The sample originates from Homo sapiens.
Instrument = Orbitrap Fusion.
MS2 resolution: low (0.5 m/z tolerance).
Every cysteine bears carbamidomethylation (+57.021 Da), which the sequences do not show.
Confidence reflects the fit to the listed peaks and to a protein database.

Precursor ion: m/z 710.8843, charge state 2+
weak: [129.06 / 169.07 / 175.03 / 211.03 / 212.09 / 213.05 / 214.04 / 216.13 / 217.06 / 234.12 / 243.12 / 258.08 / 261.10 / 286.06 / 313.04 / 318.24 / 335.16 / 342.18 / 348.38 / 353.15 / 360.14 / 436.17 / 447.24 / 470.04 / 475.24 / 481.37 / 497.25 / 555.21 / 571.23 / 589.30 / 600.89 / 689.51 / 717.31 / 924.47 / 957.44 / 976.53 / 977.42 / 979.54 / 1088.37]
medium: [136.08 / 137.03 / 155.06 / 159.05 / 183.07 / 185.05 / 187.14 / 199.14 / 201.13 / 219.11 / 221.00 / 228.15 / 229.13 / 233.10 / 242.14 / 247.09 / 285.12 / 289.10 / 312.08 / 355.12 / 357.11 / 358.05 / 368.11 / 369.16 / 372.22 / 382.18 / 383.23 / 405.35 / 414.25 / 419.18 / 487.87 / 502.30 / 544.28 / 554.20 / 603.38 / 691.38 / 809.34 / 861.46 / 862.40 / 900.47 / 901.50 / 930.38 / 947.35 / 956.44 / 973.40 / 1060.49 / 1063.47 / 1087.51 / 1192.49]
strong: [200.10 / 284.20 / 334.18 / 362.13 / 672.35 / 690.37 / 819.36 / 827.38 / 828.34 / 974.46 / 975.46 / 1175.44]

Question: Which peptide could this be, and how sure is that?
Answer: YGLIFHSTFIGR[+10.0083] (0.99)

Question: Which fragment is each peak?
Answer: y8 at 974.46, y7 at 827.38, y6 at 690.37, y8 13C at 975.46, b3 at 334.18, y7 13C at 828.34, b2 at 221.00, y7++ at 414.25, y6 13C at 691.38, y9 at 1087.51, y8++ at 487.87, y2 at 242.14, y5 at 603.38, y1 at 185.05, a4 at 419.18, y3 at 355.12, y7-H2O at 809.34, y4 at 502.30, y9++ at 544.28, y8-H2O at 956.44, y10++ at 600.89, b4 at 447.24, y9 13C at 1088.37

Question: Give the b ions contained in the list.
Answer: b2, b3 and b4.